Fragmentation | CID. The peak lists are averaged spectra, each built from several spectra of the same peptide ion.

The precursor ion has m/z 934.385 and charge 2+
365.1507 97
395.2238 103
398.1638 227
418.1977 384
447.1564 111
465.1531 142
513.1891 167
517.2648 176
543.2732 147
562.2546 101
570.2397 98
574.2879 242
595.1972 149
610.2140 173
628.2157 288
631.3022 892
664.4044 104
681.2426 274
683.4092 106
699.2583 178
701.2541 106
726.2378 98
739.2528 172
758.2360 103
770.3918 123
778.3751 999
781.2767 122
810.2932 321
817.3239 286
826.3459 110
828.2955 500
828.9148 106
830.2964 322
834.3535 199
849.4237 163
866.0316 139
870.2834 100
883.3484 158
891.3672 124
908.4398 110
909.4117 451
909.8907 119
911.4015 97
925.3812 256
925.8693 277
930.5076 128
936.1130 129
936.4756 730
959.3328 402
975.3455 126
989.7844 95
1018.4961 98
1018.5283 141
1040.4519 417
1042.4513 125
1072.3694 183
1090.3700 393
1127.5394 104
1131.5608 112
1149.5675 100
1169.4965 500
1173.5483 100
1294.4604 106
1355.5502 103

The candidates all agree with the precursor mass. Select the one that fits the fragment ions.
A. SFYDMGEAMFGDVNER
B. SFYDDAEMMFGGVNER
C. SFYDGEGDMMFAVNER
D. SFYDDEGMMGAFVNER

B
b and y ions matched: 8 for A, 18 for B, 9 for C and 7 for D.

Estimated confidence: confident, 99%
Fragment assignments:
- b3, 398.1638
- y3, 418.1977
- YDDA internal, 465.1531
- b4, 513.1891
- y4, 517.2648
- y5, 574.2879
- b5-18, 610.2140
- b5, 628.2157
- y6, 631.3022
- b6-18, 681.2426
- b6, 699.2583
- y7, 778.3751
- b7-18, 810.2932
- y14^2+, 817.3239
- b7, 828.2955
- y8, 909.4117
- prec-17^2+, 925.8693
- b8, 959.3328
- y9, 1040.4519
- b9-18, 1072.3694
- b9, 1090.3700
- y10, 1169.4965
- b11, 1294.4604
- y12, 1355.5502